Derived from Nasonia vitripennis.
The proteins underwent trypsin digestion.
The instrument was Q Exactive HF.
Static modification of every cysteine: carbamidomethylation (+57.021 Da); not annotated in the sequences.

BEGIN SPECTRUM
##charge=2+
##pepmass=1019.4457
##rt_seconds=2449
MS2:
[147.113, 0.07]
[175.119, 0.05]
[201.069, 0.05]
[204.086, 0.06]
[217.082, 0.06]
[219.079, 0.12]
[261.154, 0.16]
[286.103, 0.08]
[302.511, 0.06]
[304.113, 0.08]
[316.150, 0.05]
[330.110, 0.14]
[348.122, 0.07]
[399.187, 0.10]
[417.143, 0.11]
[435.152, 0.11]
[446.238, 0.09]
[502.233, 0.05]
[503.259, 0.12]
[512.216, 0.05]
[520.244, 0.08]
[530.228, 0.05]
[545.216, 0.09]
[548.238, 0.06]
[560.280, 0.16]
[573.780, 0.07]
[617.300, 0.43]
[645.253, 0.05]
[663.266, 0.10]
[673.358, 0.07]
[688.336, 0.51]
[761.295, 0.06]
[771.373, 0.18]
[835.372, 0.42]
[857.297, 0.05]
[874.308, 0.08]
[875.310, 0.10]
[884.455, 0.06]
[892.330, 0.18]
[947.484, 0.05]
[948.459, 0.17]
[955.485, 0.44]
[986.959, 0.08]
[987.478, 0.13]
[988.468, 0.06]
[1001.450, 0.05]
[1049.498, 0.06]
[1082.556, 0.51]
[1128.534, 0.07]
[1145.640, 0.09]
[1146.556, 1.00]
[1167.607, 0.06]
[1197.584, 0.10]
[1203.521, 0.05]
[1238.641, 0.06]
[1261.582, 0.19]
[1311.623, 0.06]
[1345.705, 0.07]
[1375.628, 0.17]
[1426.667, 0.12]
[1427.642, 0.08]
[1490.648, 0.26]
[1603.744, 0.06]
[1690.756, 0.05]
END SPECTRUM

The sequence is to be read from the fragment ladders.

The precursor ion at m/z 1019.4457 carries charge 2+, so its neutral mass is 2036.877 Da.

y series (read from the C-terminus; start 19.018, water plus a proton):
y1 147.113: +128.095 = K
y2 261.154: +114.041 = N
y4 446.238: +185.084 = a mass that would fit A + N, or G + Q
y5 503.259: +57.021 = G
y6 560.280: +57.021 = G
y7 617.300: +57.020 = G
y8 688.336: +71.036 = A
y9 835.372: +147.036 = M(+15.99)
y10 948.459: +113.087 = L/I
y11 1049.498: +101.039 = T
y12 1146.556: +97.058 = P
y13 1261.582: +115.026 = D
y14 1375.628: +114.046 = N
y15 1490.648: +115.020 = D
y16 1603.744: +113.096 = L/I
y17 1690.756: +87.012 = S
The gap from the last y ion to the whole peptide (MH+) is 347.13, which corresponds to a gap (residues unknown)

Here is the b series, read from the N-terminus and starting from a proton (1.007):
b2 219.079: +218.072 = a mass that would fit A + M(+15.99), or M + S
b3 348.122: +129.043 = E
b4 435.152: +87.030 = S
b5 548.238: +113.086 = L/I
b6 663.266: +115.028 = D
b8 892.330: +229.064 = a mass that would fit D + N
b ion 1203.521: +311.191 = a gap (residues unknown)

Result: [gap 218.072]ESLDNDPTLM(+15.99)AGGG[gap 185.084]NK, incomplete where a mass is shown. L is written for L/I.

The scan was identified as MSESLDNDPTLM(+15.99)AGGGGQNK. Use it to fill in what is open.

MS weighs 218.073, for the gap of 218.072.
GQ weighs 185.080, for the gap of 185.084.
Its calculated mass is 2036.878 Da, and the precursor gives 2036.877.

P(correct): 0.99
Annotation:
147.113  y1
201.069  b2-H2O
217.082  int. SE
219.079  b2
261.154  y2
286.103  int. SES-H2O
304.113  int. SES
316.150  int. SLD
330.110  b3-H2O
348.122  b3
417.143  b4-H2O
435.152  b4
446.238  y4
503.259  y5
520.244  a5
530.228  b5-H2O
548.238  b5
560.280  y6
573.780  y12²⁺
617.300  y7
645.253  b6-H2O
663.266  b6
688.336  y8
771.373  y9-CH4SO
835.372  y9
875.310  b8-NH3
884.455  y10-CH4SO
892.330  b8
948.459  y10
1049.498  y11
1082.556  y12-CH4SO
1128.534  y12-H2O
1146.556  y12
1197.584  y13-CH4SO
1203.521  b11
1261.582  y13
1311.623  y14-CH4SO
1375.628  y14
1490.648  y15
1603.744  y16
1690.756  y17